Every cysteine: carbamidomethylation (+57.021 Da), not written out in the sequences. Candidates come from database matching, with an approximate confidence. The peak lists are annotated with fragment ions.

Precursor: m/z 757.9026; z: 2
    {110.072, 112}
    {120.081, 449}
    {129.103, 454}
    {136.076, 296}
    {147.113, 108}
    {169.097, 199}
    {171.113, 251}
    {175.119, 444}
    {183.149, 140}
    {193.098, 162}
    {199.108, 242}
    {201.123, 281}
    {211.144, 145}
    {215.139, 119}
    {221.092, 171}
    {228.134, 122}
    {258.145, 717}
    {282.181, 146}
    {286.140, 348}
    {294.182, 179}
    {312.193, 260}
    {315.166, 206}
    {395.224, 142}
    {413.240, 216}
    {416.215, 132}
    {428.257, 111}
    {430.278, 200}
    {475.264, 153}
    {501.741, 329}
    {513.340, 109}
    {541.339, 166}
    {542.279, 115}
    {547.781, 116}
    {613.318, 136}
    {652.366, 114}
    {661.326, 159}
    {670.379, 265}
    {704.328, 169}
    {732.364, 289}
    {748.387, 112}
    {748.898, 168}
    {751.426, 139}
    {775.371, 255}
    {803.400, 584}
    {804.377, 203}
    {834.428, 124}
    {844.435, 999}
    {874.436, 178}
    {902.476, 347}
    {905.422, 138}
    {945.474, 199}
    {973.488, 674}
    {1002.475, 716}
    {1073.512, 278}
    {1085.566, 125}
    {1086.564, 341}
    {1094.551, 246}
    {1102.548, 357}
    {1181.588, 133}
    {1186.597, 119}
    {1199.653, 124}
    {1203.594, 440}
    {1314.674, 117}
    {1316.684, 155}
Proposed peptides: no confident match

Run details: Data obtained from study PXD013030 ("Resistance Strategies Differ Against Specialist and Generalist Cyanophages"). Sample details: organism: Synechococcus; treatment: cyanophage infection. The digestion used trypsin. Which instrument and fragmentation? Q Exactive and HCD.